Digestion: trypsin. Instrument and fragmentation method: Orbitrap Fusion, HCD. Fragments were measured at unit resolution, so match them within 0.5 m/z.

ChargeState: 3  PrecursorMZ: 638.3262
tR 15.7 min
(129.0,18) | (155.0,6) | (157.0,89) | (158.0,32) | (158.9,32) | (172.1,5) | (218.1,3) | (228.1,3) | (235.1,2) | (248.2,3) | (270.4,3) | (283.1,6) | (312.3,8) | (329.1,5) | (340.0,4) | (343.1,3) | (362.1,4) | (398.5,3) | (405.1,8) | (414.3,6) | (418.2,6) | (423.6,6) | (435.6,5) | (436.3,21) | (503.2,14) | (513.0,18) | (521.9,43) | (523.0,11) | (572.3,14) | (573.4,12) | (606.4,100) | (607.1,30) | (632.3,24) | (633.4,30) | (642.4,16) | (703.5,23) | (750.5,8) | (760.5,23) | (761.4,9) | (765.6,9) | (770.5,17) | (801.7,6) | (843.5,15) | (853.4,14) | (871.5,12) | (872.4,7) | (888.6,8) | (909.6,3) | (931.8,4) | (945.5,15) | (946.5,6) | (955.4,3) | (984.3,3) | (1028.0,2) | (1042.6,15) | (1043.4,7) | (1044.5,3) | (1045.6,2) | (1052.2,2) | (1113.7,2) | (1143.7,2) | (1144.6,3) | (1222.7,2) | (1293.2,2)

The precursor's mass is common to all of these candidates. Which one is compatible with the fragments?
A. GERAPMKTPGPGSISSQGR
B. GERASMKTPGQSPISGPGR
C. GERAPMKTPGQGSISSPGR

Option: C; peptide: GERAPMKTPGQGSISSPGR. Matched b and y ion counts: 16 for A, 12 for B and 19 for C.

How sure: almost certain, 99%
Matched peaks: 172.1: b3^2, 312.3: y3-17, 414.3: b4, 503.2: y5, 513.0: y11-18^2, 521.9: y11^2, 572.3: y12^2, 642.4: b6, 703.5: y7, 750.5: y15^2, 760.5: y8, 761.4: y8 M+1, 770.5: b7, 843.5: a8, 853.4: b8-18, 871.5: b8, 872.4: b8 M+1, 888.6: y9, 945.5: y10, 946.5: y10 M+1, 1042.6: y11, 1043.4: y11 M+1, 1143.7: y12